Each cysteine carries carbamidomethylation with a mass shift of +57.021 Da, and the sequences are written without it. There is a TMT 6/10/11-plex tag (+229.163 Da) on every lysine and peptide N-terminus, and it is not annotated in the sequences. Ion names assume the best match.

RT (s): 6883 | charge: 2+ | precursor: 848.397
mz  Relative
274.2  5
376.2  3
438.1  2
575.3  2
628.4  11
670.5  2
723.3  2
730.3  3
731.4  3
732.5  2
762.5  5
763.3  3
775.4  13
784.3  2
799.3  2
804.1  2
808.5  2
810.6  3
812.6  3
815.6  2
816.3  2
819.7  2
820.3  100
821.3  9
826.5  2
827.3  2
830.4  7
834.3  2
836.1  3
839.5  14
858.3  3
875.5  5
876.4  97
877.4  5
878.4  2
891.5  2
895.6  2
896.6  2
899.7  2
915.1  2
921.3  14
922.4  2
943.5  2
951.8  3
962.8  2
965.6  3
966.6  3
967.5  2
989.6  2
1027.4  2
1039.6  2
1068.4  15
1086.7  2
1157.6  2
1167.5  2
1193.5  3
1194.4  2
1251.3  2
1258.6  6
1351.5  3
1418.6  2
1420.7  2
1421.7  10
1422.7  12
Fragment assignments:
  820.3 y7
  876.4 b6
  1068.4 y9
  921.3 y8
  839.5 precursor-H2O++
  775.4 b5
  628.4 b4
  821.3 y7 13C
  1258.6 b10
  877.4 b6 13C
  1351.5 y12
  438.1 y3
  1418.6 b11
  723.3 y6
  1157.6 b9
  922.4 y8 13C
First choice: DPSVFTPPSTCQM (99%)
Elemental formula: C70[13C]4H115N16[15N]O24S2; Theoretical neutral mass: 1694.7847 Da; Matched intensity: 68%; Protein's organism: Homo sapiens; Precursor neutral mass: 1694.779 Da; Cleavage: one end was not made by the enzyme; Order taken from the database: P2-V4, P8-S9, Q12-M13

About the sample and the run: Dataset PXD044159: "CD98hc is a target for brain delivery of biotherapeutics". organism=Homo sapiens. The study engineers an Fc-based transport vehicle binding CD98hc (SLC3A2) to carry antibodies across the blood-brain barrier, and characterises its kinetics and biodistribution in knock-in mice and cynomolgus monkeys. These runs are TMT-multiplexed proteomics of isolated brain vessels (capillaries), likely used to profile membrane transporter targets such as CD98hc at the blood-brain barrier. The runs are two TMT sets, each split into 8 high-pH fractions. The sample was digested using trypsin. Run on Orbitrap Fusion, fragmented with CID. Fragment tolerance: 0.5 m/z.